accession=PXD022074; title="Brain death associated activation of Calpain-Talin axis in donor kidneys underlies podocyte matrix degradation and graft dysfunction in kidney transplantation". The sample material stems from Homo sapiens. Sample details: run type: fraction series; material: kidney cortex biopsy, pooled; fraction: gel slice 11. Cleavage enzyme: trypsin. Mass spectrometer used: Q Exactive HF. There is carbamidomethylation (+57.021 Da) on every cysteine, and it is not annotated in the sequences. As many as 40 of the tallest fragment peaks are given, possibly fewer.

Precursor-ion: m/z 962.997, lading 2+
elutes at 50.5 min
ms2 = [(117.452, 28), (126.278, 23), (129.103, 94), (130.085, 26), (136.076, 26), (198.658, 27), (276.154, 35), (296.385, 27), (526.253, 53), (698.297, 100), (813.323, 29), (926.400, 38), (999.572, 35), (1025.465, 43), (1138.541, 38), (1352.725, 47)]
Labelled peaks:
- y6, 698.297
- y1-H2O, 129.103
- y4, 526.253
- y9, 1025.465
- y10, 1138.541
- y8, 926.400
- y2, 276.154
- b10, 999.572
- y7, 813.323
- imm Y, 136.076
- y1-NH3, 130.085
Peptide: KSGNSVTLLVLDGDSYEK (confidence 0.90)
Modifications: none; Chemical formula: C83H137N21O31; Calculated monoisotopic mass: 1923.9789 Da; Cleavages seen: 7 of 17; Organism: Homo sapiens; Neutral mass: 1923.979 Da; Residues whose order the peaks leave open: K1-L8, G13-D14, S15-Y16, E17-K18